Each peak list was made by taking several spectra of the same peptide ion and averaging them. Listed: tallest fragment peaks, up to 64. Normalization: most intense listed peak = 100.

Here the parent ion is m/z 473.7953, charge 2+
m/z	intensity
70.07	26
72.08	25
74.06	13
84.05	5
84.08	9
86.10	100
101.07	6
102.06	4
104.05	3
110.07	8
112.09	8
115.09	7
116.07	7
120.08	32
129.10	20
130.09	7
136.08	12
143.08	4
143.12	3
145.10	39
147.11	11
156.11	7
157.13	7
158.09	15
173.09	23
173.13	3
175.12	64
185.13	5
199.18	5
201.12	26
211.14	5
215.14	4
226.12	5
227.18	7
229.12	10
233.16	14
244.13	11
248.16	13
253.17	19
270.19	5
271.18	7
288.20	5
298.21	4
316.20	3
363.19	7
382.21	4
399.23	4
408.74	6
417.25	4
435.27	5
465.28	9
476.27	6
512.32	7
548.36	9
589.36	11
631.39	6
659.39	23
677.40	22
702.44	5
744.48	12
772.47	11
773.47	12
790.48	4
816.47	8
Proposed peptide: LRELFLR
Probability: 99%
Mods: none; Order not fixed by the main ion series: none
Explained peaks:
84.05: E-H2O immonium
86.10: L/I immonium
102.06: E immonium
112.09: R-NH3 immonium
120.08: F immonium
158.09: y1-NH3
175.12: y1
253.17: b2-NH3
270.19: b2
271.18: y2-NH3
288.20: y2
382.21: b3-NH3
399.23: b3
408.74: y6-NH3++
417.25: y6++
435.27: y3
465.28: prec-NH3++
512.32: b4
548.36: y4
631.39: a5
659.39: b5
677.40: y5
744.48: a6
772.47: b6
816.47: y6-NH3

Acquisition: Species sampled: Escherichia coli. The technique used to fragment the peptides was HCD.